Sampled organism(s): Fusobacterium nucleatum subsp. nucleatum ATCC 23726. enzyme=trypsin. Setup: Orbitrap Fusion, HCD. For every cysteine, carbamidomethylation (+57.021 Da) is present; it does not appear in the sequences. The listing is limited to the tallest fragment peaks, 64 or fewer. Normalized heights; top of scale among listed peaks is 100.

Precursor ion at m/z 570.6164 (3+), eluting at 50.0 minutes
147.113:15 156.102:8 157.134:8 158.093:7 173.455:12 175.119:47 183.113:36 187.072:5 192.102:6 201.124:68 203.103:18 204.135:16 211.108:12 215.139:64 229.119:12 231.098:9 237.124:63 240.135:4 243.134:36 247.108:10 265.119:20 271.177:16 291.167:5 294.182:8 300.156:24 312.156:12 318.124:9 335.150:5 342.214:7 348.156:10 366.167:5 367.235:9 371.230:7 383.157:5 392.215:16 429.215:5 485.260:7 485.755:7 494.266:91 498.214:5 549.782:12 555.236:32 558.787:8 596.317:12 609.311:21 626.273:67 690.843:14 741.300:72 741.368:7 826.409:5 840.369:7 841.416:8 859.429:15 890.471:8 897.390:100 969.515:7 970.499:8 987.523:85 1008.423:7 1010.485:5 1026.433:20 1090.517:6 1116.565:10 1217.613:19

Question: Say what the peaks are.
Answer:
- y1 +K, 147.113
- y2 +G, 204.135
- y3 +S, 291.167
- y4 +T, 392.215
- y9, 890.471
- y10 +P, 987.523
- y10++, 494.266
- y11 +E, 1116.565
- y11++, 558.787
- y12 +T, 1217.613
- y12++, 609.311
- y13++ +Y, 690.843
- y14++ +T, 741.368
- b2 +EV, 229.119
- y10-H2O, 969.515
- y10-NH3, 970.499
- y10-H2O++, 485.260
- y10-NH3++, 485.755
- y11-H2O++, 549.782
- b2-H2O, 211.108
- b3-H2O, 312.156
- a2, 201.124
- TYT-H2O internal, 348.156
- TYT internal, 366.167
- PGLRGD internal, 596.317

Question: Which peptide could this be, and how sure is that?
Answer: EVTYTEPGLRGDTSGK
Posterior probability: 99%

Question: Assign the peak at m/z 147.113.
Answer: m/z 147.113 is identified as y1, representing the last residue (K), charge 1+.

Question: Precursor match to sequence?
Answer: theoretical_mz=570.6162; error=+0.3 ppm.

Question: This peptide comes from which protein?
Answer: Elongation factor P (efp, Q8R5X5), residues 132 to 147.